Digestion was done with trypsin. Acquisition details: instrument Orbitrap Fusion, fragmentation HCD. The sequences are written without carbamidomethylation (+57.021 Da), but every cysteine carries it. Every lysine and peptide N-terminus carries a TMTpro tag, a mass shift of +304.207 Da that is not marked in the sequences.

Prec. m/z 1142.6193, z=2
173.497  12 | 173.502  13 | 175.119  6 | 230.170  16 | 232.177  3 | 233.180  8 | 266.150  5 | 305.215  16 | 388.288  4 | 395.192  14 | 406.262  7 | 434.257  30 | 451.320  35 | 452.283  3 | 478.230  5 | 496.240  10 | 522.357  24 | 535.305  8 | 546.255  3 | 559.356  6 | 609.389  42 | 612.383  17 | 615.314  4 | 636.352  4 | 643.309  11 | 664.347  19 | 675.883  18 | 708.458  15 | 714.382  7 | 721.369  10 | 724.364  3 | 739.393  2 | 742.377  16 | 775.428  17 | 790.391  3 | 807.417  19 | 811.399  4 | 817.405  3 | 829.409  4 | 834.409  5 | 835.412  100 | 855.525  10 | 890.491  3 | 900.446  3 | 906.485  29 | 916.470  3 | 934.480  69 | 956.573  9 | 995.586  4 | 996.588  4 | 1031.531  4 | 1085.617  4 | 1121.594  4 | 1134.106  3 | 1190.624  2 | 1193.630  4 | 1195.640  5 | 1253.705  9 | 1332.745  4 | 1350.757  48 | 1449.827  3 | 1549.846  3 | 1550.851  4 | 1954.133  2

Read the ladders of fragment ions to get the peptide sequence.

Precursor: m/z 1142.6193; charge: 2+; neutral mass: 2283.224 Da.

y ions in order from the C-terminus, measured from water plus a proton (19.018):
y1 451.320: +432.302 = K(+304.21)
y2 522.357: +71.037 = A
y3 609.389: +87.032 = S
y4 708.458: +99.069 = V
y5 855.525: +147.067 = F
y6 956.573: +101.048 = T
y7 1085.617: +129.044 = E
y9 1253.705: +168.088 = a gap that fits A + P (order open)
y10 1350.757: +97.052 = P
y11 1449.827: +99.070 = V
Going from the last y ion to the whole peptide (MH+): 834.40 = a gap, not read here

Start at 1.007 (a proton) and follow the b series from the N-terminus:
b1 434.257: +433.250 = E with the terminal +304.21
b2 535.305: +101.048 = T
b3 664.347: +129.042 = E
b4 721.369: +57.022 = G
b5 835.412: +114.043 = N
b6 934.480: +99.068 = V
b7 1031.531: +97.051 = P

Partial sequence: ETEGNVP(168.088 Da)ETFVSAK.

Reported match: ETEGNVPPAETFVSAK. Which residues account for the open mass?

PA weighs 168.090, for the gap of 168.088.
Peptide mass: 2283.224 Da (calculated).

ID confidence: 0.99
Matched peaks: y1 = 451.320, y2 = 522.357, y3 = 609.389, y4 = 708.458, y5 = 855.525, y6 = 956.573, y7 = 1085.617, y9 = 1253.705, y10 = 1350.757, y10++ = 675.883, y11 = 1449.827, b1 = 434.257, b2 = 535.305, b3 = 664.347, b4 = 721.369, b5 = 835.412, b6 = 934.480, b7 = 1031.531, y10-H2O = 1332.745, b5-H2O = 817.405, b6-H2O = 916.470, a1 = 406.262, a3 = 636.352, a5 = 807.417, a6 = 906.485, precursor-NH3++ = 1134.106, internal-PPA = 266.150, internal-PPAE = 395.192, internal-PPAET = 496.240, internal-PAETF = 546.255, internal-PPAETF = 643.309, intact tag = 305.215